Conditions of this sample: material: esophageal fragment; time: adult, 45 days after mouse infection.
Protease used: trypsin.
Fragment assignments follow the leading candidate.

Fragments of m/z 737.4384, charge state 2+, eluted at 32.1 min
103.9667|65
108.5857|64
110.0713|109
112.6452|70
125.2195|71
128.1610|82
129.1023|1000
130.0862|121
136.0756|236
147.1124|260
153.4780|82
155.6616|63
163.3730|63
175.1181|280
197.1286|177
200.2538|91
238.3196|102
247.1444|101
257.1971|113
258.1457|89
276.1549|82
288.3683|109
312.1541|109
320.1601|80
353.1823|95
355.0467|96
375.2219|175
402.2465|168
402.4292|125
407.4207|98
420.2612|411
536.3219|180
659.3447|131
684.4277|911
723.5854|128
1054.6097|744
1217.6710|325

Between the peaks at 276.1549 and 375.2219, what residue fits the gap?
Delta = 99.0670; match: valine (V) (residue mass 99.0684).

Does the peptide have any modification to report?
The answer is no.

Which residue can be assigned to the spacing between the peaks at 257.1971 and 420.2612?
gap=163.0641; residue=tyrosine (Y); residue mass=163.0633

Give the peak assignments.
ion	m/z
y1-H2O+	129.1023
y1-NH3+	130.0862
immonium Y	136.0756
y1+	147.1124
VP internal	197.1286
b2+	257.1971
y2-H2O+	258.1457
y2+	276.1549
y3+	375.2219
b3-H2O+	402.2465
b3+	420.2612
y6+	684.4277
y10+	1054.6097
y11+	1217.6710

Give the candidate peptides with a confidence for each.
KKYPSSVPVIVEK (confidence 0.99)

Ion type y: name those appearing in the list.
y1, y2, y3, y6, y10 and y11.

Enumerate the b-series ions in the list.
b2 and b3.

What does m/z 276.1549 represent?
The annotation at m/z 276.1549 is y2+, which stands for the last 2 residues (EK), charge 1+.